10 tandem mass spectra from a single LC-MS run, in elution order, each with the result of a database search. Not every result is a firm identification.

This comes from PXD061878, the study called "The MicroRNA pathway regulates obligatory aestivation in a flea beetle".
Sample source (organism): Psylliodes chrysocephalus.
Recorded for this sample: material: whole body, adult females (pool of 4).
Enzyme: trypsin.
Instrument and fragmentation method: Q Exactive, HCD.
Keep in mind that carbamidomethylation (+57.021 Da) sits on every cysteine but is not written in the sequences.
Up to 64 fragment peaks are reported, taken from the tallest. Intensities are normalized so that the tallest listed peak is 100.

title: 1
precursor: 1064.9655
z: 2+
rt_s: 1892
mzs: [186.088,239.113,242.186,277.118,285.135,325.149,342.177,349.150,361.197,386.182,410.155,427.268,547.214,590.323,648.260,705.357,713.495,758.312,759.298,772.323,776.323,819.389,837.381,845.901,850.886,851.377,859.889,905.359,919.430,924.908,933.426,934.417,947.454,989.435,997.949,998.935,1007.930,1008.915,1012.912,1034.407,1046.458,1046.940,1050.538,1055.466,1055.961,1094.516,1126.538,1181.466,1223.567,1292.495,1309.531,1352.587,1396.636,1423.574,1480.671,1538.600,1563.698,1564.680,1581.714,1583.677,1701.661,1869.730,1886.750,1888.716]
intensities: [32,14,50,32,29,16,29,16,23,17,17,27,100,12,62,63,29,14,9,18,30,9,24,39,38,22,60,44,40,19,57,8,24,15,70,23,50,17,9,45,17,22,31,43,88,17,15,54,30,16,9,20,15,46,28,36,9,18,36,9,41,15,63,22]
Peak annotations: 186.088 (internal-GQ), 239.113 (internal-TH), 242.186 (b2), 277.118 (internal-FE), 285.135 (internal-HF), 349.150 (internal-GQY), 386.182 (internal-THF), 410.155 (y3), 427.268 (b4), 547.214 (y4), 590.323 (b5), 648.260 (y5), 705.357 (b6), 758.312 (y6-18), 759.298 (y6-17), 776.323 (y6), 819.389 (b7), 850.886 (b14-18^2+), 851.377 (b14-17^2+), 859.889 (b14^2+), 905.359 (y7), 924.908 (b15-17^2+), 933.426 (b15^2+), 947.454 (b8), 989.435 (b16-17^2+), 997.949 (b16^2+), 1007.930 (y16^2+), 1034.407 (y8), 1055.466 (prec-18^2+), 1055.961 (prec-17^2+), 1094.516 (b9), 1181.466 (y9), 1223.567 (b10), 1292.495 (y10-17), 1309.531 (y10), 1423.574 (y11), 1480.671 (b12), 1538.600 (y12), 1563.698 (b13-18), 1564.680 (b13-17), 1581.714 (b13), 1701.661 (y13), 1869.730 (y15-17), 1886.750 (y15)
Proposed sequence: LKGQYDNQFEEQTHFED with an M+1 precursor (prob. 0.99)
Neutral mass: 2127.916 Da (M+1 peak)

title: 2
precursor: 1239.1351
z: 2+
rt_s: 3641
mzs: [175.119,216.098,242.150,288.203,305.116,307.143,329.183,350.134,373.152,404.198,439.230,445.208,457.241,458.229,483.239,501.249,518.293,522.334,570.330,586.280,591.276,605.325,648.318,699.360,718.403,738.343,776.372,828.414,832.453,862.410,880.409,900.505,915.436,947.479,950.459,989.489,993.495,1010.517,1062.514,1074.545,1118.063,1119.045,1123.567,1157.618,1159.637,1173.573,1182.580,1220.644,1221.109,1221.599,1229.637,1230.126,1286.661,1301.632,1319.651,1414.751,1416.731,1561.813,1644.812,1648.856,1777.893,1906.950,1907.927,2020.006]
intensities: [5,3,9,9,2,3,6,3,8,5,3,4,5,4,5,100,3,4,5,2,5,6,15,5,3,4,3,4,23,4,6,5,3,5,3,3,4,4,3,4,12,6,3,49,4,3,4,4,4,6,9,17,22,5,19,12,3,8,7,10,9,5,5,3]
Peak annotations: 175.119 (y1), 216.098 (internal-QS), 242.150 (b2), 288.203 (y2), 329.183 (b3), 439.230 (b4-18), 457.241 (b4), 518.293 (y4), 570.330 (b5), 605.325 (y5), 699.360 (b6), 718.403 (y6), 828.414 (b7), 832.453 (y7), 915.436 (b8), 947.479 (y8), 1010.517 (y17^2+), 1062.514 (b9), 1074.545 (y18^2+), 1118.063 (y19^2+), 1157.618 (y10), 1173.573 (b10-17), 1229.637 (prec-18^2+), 1230.126 (prec-17^2+), 1286.661 (y11), 1301.632 (b11-18), 1319.651 (b11), 1414.751 (y12), 1561.813 (y13), 1644.812 (b14), 1648.856 (y14), 1777.893 (y15), 1906.950 (y16), 2020.006 (y17)
Proposed sequence: IQSQLEESFKEPLDNLSTELR with an M+1 precursor (prob. 0.99)
Neutral mass: 2476.256 Da (M+1 peak)

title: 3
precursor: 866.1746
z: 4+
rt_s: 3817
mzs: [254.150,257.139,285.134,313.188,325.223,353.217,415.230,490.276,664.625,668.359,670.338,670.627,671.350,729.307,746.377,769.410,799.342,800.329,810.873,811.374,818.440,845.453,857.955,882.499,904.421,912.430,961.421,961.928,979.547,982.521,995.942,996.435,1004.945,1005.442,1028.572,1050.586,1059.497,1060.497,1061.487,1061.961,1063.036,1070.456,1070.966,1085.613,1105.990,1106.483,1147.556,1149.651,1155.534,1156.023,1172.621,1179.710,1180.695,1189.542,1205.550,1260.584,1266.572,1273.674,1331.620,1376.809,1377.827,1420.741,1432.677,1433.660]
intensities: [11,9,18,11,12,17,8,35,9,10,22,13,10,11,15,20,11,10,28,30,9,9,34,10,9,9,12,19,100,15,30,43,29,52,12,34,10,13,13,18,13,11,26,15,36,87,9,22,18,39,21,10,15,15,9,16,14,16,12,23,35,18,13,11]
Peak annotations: 490.276 (y9^2+), 670.338 (y6), 769.410 (y7), 810.873 (b15^2+), 811.374 (b15^2+ M+1), 882.499 (y8), 961.421 (b17^2+), 961.928 (b17^2+ M+1), 979.547 (y9), 995.942 (b18-18^2+), 996.435 (b18-17^2+), 1004.945 (b18^2+), 1005.442 (b18^2+ M+1), 1050.586 (y10), 1061.961 (b19-17^2+), 1070.456 (b19^2+), 1070.966 (b19^2+ M+1), 1105.990 (b20^2+), 1106.483 (b20^2+ M+1), 1149.651 (y11), 1155.534 (b21^2+), 1260.584 (y23-17^2+), 1266.572 (b12)
Proposed sequence: GFATSAIHHSQEPEQWDSMAVVAPLVSSTTFK with an M+3 precursor (prob. 0.85) / something unlisted (prob. 0.15)
Neutral mass: 3460.669 Da (M+3 peak)

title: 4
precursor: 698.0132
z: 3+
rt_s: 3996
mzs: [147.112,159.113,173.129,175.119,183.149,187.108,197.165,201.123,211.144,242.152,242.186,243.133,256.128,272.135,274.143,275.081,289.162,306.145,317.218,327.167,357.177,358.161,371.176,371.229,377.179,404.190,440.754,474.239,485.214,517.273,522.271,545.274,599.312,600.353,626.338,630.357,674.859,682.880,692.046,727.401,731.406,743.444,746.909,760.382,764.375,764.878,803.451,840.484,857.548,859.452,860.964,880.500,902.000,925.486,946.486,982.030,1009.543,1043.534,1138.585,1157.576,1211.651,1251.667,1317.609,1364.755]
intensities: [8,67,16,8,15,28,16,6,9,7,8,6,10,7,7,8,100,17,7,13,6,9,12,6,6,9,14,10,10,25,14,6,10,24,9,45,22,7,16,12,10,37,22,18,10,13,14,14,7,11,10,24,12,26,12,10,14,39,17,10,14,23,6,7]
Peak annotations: 147.112 (y1), 159.113 (y3^2+), 187.108 (b2), 242.186 (y2-18), 256.128 (b3-18), 274.143 (b3), 306.145 (internal-SAF), 317.218 (y3), 327.167 (b4-18), 371.176 (internal-PIC), 377.179 (internal-SAFA), 474.239 (b5-18), 485.214 (internal-PICN), 522.271 (y9^2+), 545.274 (b6-18), 600.353 (y5), 760.382 (y6), 764.375 (y13^2+), 764.878 (y13^2+ M+1), 859.452 (y7), 946.486 (y8), 1043.534 (y9), 1157.576 (y10), 1317.609 (y11)
Proposed sequence: SVSAFAPICNPSVCPWGIK with an M+2 precursor (prob. 0.99)
Neutral mass: 2091.018 Da (M+2 peak)

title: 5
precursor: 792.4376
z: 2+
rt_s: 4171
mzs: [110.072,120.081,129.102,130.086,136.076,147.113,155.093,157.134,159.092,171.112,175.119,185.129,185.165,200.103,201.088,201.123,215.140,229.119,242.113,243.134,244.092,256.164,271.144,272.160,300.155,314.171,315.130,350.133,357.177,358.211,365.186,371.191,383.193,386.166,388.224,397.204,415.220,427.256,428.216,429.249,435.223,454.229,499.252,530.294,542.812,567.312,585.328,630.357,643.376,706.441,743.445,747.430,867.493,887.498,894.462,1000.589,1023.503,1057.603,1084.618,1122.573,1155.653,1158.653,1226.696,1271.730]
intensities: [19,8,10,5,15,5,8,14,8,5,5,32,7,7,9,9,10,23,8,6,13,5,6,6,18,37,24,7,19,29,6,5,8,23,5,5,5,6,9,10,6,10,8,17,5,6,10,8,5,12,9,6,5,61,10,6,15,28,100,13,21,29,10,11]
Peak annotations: 175.119 (y1), 201.123 (a2), 229.119 (b2), 256.164 (internal-LAA), 314.171 (internal-ELA), 315.130 (internal-DQA), 357.177 (b3), 386.166 (internal-DQAA), 388.224 (y4), 427.256 (internal-IELA), 428.216 (b4), 499.252 (b5), 542.812 (y10^2+), 630.357 (y6), 743.445 (y7), 1084.618 (y10), 1155.653 (y11), 1226.696 (y12)
Proposed sequence: IDQAAPMLIELAAAR with an M+1 precursor (prob. 0.99)
Neutral mass: 1582.861 Da (M+1 peak)

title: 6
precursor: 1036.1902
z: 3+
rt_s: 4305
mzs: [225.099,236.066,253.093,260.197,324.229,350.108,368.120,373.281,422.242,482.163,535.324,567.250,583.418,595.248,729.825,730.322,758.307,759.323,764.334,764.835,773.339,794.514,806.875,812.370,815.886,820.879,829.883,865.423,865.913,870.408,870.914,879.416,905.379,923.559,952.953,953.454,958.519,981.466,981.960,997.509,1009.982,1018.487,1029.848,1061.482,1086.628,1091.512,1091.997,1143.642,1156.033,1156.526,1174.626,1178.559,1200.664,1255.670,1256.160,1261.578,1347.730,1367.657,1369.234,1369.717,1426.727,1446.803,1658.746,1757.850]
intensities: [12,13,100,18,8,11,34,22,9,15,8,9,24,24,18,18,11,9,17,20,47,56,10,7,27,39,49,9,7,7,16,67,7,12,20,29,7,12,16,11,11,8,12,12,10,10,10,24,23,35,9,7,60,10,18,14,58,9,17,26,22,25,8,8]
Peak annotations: 225.099 (a2), 253.093 (b2), 260.197 (y2), 324.229 (internal-PIL), 350.108 (b3-18), 368.120 (b3), 373.281 (y3), 422.242 (internal-PNPI), 482.163 (b5), 535.324 (internal-PNPIL), 567.250 (a6), 583.418 (y5), 595.248 (b6), 729.825 (b13^2+), 730.322 (a7), 758.307 (b7), 764.334 (b14-18^2+), 764.835 (b14-17^2+), 773.339 (b14^2+), 794.514 (y7), 820.879 (b15-18^2+), 829.883 (b15^2+), 870.408 (b16-18^2+), 870.914 (b16-17^2+), 879.416 (b16^2+), 905.379 (b8), 923.559 (y8), 952.953 (b17^2+), 953.454 (b17^2+ M+1), 981.466 (b18^2+), 981.960 (b18^2+ M+1), 1009.982 (b19^2+), 1029.848 (prec-17^3+), 1061.482 (b9), 1086.628 (y9), 1091.512 (b20^2+), 1143.642 (y10), 1156.033 (b21^2+), 1156.526 (b21^2+ M+1), 1200.664 (y11), 1255.670 (y22^2+), 1261.578 (b23^2+), 1347.730 (y12), 1369.234 (y25^2+), 1426.727 (y26^2+), 1446.803 (y13), 1658.746 (b15)
Proposed sequence: DHDGGLYFRPQGDSIVFGGYEPNPILLK with an M+2 precursor (prob. 0.99)
Neutral mass: 3105.549 Da (M+2 peak)

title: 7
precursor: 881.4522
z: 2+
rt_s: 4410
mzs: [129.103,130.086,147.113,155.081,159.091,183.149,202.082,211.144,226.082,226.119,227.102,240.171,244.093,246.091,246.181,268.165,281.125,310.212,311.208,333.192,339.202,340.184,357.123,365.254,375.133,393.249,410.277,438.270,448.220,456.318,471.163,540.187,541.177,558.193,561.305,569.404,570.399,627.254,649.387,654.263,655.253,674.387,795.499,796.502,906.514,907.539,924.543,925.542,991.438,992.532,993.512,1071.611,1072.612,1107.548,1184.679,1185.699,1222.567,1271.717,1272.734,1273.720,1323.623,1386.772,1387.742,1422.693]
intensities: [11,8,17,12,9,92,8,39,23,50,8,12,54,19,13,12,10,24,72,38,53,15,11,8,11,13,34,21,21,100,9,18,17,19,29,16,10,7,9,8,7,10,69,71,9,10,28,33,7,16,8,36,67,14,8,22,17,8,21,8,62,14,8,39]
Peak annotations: 129.103 (y1-18), 130.086 (y1-17), 147.113 (y1), 226.082 (b2-18), 244.093 (b2), 246.181 (y2), 310.212 (internal-PLV), 340.184 (internal-PEL), 357.123 (b3-18), 375.133 (b3), 456.318 (y4), 471.163 (b4-18), 558.193 (b5-18), 569.404 (y5), 649.387 (internal-PELPLV), 795.499 (y7), 796.502 (y7 M+1), 924.543 (y8), 925.542 (y8 M+1), 1071.611 (y9), 1072.612 (y9 M+1), 1271.717 (y11)
Proposed sequence: ENMNSLFEPELPLVK with an M+2 precursor (prob. 0.99)
Neutral mass: 1760.890 Da (M+2 peak)

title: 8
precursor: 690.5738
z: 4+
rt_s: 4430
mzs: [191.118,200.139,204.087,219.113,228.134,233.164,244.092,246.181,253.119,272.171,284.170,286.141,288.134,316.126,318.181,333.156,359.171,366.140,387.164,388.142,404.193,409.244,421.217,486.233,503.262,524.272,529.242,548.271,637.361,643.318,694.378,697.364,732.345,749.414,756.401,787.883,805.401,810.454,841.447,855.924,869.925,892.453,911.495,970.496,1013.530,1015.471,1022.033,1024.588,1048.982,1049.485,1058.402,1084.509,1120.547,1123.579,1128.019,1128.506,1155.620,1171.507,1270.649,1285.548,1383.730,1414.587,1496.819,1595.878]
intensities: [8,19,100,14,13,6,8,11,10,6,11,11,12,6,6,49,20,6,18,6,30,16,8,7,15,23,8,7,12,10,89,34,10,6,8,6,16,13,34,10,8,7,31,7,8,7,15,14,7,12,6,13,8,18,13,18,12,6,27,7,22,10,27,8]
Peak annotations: 246.181 (y2), 286.141 (internal-GLD), 316.126 (b3-17), 318.181 (internal-FAV), 333.156 (b3), 387.164 (b4-17), 404.193 (b4), 409.244 (y3), 486.233 (b5-17), 503.262 (b5), 524.272 (y4), 637.361 (y5), 643.318 (b7-18), 694.378 (y6), 787.883 (y13-17^2+), 841.447 (y7), 869.925 (y14^2+), 970.496 (y8), 1048.982 (y17^2+), 1049.485 (y17^2+ M+1), 1084.509 (y18^2+), 1128.019 (y19^2+)
Proposed sequence: ANFAVSANDEFQHELNEFGLDYVK with an M+2 precursor (prob. 0.85) / ANFAVSAN[Deamidated]DEFQHELNEFGLDYVK with an M+1 precursor (prob. 0.10)
Either deamidation, or the instrument picked a heavier isotope.
Neutral mass: 2758.266 Da (M+2 peak)

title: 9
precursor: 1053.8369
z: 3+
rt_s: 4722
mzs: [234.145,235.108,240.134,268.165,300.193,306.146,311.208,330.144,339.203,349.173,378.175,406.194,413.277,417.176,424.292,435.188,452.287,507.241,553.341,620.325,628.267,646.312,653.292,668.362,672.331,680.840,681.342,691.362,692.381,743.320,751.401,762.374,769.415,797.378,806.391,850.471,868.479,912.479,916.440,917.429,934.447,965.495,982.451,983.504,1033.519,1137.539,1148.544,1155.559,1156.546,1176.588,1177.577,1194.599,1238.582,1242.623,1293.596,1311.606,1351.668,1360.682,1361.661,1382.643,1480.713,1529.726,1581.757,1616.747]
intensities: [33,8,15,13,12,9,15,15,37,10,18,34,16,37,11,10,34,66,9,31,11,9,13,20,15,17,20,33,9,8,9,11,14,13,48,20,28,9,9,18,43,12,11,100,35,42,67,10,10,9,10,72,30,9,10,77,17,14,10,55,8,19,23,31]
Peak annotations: 234.145 (y2), 235.108 (internal-SF), 240.134 (b3), 268.165 (internal-PAV), 306.146 (internal-SFA), 311.208 (a4), 339.203 (b4), 349.173 (y3), 406.194 (y4), 424.292 (a5), 435.188 (internal-PSYS), 452.287 (b5), 507.241 (y5), 553.341 (b6), 620.325 (y6), 653.292 (internal-PSYSFA), 668.362 (b7), 691.362 (y7), 751.401 (b8-18), 769.415 (b8), 806.391 (y8), 850.471 (b9-18), 868.479 (b9), 916.440 (y9-18), 917.429 (y9-17), 934.447 (y9), 965.495 (b10-18), 982.451 (y18^2+), 983.504 (b10), 1033.519 (y10), 1148.544 (y11), 1176.588 (b12-18), 1177.577 (b12-17), 1194.599 (b12), 1293.596 (y12-18), 1311.606 (y12), 1360.682 (b14-18), 1361.661 (b14-17), 1382.643 (y13), 1529.726 (y14), 1616.747 (y15)
Proposed sequence: APAVITDTVDPNPSYSFAYDVQDALTGDSK with an M+2 precursor (prob. 0.99)
Neutral mass: 3158.489 Da (M+2 peak)

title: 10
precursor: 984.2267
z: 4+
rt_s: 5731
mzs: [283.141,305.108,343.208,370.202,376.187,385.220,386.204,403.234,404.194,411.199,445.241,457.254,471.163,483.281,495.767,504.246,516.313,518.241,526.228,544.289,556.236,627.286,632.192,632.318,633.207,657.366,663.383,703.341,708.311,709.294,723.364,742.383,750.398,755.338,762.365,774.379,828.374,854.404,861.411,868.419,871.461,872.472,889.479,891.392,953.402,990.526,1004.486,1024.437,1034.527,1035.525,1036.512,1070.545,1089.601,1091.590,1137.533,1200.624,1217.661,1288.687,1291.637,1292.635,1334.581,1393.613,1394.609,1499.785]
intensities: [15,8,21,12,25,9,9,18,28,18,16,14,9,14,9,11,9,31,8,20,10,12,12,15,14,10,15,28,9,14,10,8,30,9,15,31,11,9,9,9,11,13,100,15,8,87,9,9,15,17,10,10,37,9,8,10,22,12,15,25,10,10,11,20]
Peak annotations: 283.141 (internal-PNA), 376.187 (b3), 385.220 (y3-18), 386.204 (y3-17), 403.234 (y3), 411.199 (internal-PNAQ), 445.241 (y7^2+), 495.767 (y8^2+), 504.246 (b4), 516.313 (y4), 663.383 (y5), 703.341 (b6), 750.398 (y13^2+), 774.379 (b7), 861.411 (b8), 871.461 (y7-18), 889.479 (y7), 990.526 (y8), 1089.601 (y9), 1200.624 (y10-17), 1217.661 (y10), 1288.687 (y11), 1499.785 (y13)
Proposed sequence: DFIQQAASQFEENFATFLASADPNAQVTPEFIQQK with an M+3 precursor (prob. 0.75) / DFIQQAASQFEEN[Deamidated]FATFLASADPNAQVTPEFIQQK with an M+2 precursor (prob. 0.05) / something unlisted (prob. 0.20)
Either deamidation, or the instrument picked a heavier isotope.
Neutral mass: 3932.878 Da (M+3 peak)